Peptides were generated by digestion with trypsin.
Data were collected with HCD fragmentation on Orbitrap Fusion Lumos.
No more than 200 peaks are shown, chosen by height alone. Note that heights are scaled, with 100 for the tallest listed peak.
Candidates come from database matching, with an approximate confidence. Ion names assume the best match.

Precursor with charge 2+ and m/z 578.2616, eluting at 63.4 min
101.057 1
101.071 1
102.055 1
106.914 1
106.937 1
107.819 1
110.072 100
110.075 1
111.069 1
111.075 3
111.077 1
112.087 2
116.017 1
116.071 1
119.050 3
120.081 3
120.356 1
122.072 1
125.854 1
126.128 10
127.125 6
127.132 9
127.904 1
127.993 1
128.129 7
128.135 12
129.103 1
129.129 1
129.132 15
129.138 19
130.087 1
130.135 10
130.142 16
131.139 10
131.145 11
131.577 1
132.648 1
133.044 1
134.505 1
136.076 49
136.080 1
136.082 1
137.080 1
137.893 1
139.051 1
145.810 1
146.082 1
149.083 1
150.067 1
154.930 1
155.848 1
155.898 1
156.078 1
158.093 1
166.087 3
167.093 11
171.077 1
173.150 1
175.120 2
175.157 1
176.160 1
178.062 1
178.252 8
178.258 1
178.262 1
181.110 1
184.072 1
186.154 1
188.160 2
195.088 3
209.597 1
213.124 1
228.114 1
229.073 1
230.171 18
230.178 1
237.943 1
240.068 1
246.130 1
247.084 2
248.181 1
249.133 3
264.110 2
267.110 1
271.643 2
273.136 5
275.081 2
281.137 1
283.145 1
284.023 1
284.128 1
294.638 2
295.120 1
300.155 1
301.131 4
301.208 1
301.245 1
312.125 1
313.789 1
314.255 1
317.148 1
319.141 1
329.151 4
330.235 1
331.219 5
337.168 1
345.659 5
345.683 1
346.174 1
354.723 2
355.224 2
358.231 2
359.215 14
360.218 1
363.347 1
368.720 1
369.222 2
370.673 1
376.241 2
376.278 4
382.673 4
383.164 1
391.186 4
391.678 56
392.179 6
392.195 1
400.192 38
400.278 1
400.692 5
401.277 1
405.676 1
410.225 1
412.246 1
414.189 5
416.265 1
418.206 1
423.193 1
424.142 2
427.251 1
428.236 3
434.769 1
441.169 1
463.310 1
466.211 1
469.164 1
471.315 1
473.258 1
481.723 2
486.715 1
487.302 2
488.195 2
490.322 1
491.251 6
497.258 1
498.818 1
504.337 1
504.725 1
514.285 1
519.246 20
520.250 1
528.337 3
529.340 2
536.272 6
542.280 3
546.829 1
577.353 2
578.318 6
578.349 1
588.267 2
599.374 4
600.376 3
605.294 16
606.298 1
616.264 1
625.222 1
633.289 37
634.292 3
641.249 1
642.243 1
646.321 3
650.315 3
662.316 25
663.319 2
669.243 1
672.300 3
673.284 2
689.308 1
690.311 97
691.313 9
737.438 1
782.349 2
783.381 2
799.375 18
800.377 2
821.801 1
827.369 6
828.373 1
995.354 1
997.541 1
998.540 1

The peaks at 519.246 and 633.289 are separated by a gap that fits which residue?
Measured gap 114.043 versus residue mass 114.043: a match to asparagine (N).

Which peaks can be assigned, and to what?
y1+ +F	166.087
y2+ +Y	329.151
y3+ +H	466.211
y5++ +NG	319.141
b1+ +(+229.16)-E	359.215
b2+ +C(+57.02)	519.246
b3+ +N	633.289
b4+ +G	690.311
b5+ +H	827.369
b5++	414.189
b3-NH3+	616.264
b4-H2O+	672.300
b4-NH3+	673.284
b5-NH3++	405.676
b6-H2O++	486.715
a1+	331.219
a2+	491.251
a3+	605.294
a4+	662.316
a5+	799.375
internal GH-CO	167.093
internal GH	195.088
internal HY-CO	273.136
internal C(+57.02)N	275.081
internal HY	301.131
internal C(+57.02)NGH	469.164
immonium E	102.055
immonium H	110.072
immonium F	120.081
immonium C(cam)	133.044
immonium Y	136.076
cleaved tag	230.171
tag reporter	126.128
tag reporter	127.125
tag reporter	127.132
tag reporter	128.129
tag reporter	128.135
tag reporter	129.129
tag reporter	129.132
tag reporter	129.138
tag reporter	130.135
tag reporter	130.142
tag reporter	131.139
tag reporter	131.145
immonium H M+1	111.075
immonium Y M+1	137.080
b1+ M+1	360.218
b2+ M+1	520.250
a3+ M+1	606.298
b3+ M+1	634.292
a4+ M+1	663.319
b4+ M+1	691.313
a5+ M+1	800.377
b5+ M+1	828.373

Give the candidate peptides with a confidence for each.
(+229.16)-EC(+57.02)NGHYF
Estimated probability: 95%